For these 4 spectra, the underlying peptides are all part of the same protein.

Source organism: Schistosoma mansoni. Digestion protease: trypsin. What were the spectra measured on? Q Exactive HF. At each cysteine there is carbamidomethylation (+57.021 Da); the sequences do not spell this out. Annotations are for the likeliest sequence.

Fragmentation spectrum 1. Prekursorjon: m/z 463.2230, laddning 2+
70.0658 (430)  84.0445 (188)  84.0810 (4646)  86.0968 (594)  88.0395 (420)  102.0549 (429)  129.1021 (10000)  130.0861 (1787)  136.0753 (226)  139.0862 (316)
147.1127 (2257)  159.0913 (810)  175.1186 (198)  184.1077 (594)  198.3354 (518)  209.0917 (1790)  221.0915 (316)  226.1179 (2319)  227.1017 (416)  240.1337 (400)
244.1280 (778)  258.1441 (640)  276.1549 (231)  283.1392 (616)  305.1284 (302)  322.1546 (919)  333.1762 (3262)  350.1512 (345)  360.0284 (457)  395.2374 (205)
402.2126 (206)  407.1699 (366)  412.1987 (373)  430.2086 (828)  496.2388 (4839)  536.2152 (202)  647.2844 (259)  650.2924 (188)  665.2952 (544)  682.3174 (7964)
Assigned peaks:
- 147.1127: y1 +K
- 276.1549: y2 +E
- 333.1762: y3 +G
- 496.2388: y4 +Y
- 682.3174: y5 +W
- 244.1280: b2 +DK
- 430.2086: b3 +W
- 650.2924: b5 +YG
- 129.1021: y1-H2O
- 130.0861: y1-NH3
- 258.1441: y2-H2O
- 665.2952: y5-NH3
- 226.1179: b2-H2O
- 227.1017: b2-NH3
- 412.1987: b3-H2O
- 88.0395: a1
- 402.2126: a3
- 221.0915: int(YG)
- 322.1546: int(WY-CO)
- 350.1512: int(WY)
- 407.1699: int(WYG)
- 536.2152: int(WYGE)
- 84.0445: imm. E-H2O
- 84.0810: imm. K-NH3
- 102.0549: imm. E
- 136.0753: imm. Y
- 159.0913: imm. W
Best candidate: DKWYGEK
Est. probability: 0.99
Also possible: -

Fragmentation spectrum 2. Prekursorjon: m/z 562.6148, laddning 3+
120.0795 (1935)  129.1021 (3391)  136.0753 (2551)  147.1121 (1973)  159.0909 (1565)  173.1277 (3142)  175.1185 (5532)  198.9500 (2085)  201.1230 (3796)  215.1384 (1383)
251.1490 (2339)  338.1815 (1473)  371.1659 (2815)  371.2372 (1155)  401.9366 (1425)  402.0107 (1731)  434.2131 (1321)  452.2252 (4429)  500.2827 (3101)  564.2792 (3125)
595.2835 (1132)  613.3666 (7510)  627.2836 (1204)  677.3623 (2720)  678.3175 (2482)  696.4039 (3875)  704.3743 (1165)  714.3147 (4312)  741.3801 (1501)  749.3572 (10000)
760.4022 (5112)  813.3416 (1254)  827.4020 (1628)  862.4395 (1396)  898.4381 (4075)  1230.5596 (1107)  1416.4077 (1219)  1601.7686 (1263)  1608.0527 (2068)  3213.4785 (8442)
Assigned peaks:
- 175.1185: y1 +R
- 564.2792: y4 +ELM[+15.9949]
- 677.3623: y5 +L
- 251.1490: b2 +IH
- 338.1815: b3 +S
- 452.2252: b4 +N
- 678.3175: b6 +PE
- 749.3572: b7 +A
- 862.4395: b8 +I
- 371.2372: y3-CH4SO
- 500.2827: y4-CH4SO
- 613.3666: y5-CH4SO
- 760.4022: y6-CH4SO
- 434.2131: b4-H2O
Best candidate: IHSNPEAIM[+15.9949]LELM[+15.9949]R
Est. probability: 0.99
Also possible: -

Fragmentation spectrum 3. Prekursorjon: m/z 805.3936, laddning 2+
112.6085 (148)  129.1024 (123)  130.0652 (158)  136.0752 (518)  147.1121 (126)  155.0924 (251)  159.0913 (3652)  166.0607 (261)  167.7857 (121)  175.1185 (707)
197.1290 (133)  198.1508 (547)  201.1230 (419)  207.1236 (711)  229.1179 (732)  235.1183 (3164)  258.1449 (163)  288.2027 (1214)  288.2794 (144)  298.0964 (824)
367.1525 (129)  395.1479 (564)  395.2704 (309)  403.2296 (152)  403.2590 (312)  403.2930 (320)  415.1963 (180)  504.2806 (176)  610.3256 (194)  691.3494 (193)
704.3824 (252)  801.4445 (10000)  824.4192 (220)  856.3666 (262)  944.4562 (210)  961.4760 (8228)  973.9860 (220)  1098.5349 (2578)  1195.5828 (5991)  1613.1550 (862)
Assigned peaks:
- 175.1185: y1 +R
- 288.2027: y2 +I
- 504.2806: y4 +SE
- 801.4445: y7 +PSI
- 961.4760: y8 +C
- 1098.5349: y9 +H
- 1195.5828: y10 +P
- 229.1179: b2 +VE
- 415.1963: b3 +W
- 944.4562: y8-NH3
- 201.1230: a2
- 207.1236: int(PH-CO)
- 235.1183: int(PH)
- 298.0964: int(HC)
- 395.1479: int(PHC)
- 159.0913: imm. W
Best candidate: VEWPHCPSISEIR
Est. probability: 0.99
Also possible: -

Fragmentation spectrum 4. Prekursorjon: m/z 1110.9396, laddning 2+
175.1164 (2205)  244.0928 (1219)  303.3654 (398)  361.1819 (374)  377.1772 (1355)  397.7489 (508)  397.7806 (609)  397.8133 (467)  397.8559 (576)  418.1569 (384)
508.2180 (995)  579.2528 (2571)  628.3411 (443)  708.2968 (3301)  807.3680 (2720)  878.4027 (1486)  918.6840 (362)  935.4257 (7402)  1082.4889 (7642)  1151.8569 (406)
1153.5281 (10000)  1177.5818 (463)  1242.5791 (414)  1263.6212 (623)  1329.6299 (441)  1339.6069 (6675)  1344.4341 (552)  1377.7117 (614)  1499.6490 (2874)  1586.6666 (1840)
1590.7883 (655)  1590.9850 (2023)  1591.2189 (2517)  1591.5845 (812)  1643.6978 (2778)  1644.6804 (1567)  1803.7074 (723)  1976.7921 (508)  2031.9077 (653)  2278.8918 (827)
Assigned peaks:
- 175.1164: y1 +R
- 377.1772: y3 +SD
- 508.2180: y4 +M
- 579.2528: y5 +A
- 708.2968: y6 +E
- 807.3680: y7 +V
- 878.4027: y8 +A
- 935.4257: y9 +G
- 1082.4889: y10 +F
- 1153.5281: y11 +A
- 1339.6069: y12 +W
- 1499.6490: y13 +C
- 1586.6666: y14 +S
- 1643.6978: y15 +G
- 1803.7074: y16 +C
- 244.0928: b2 +DQ
- 418.1569: b4 +SS
Best candidate: DQSSCGSCWAFGAVEAMSDR
Est. probability: 0.99
Also possible: -

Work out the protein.
Cathepsin B-like cysteine proteinase (cb2, Q95PM1).

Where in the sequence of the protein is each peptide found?
VEWPHCPSISEIR (102-114), DQSSCGSCWAFGAVEAMSDR (115-134), DKWYGEK (235-241), IHSNPEAIMLELMR (245-258).

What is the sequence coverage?
They account for 54 of the protein's 347 residues (16%).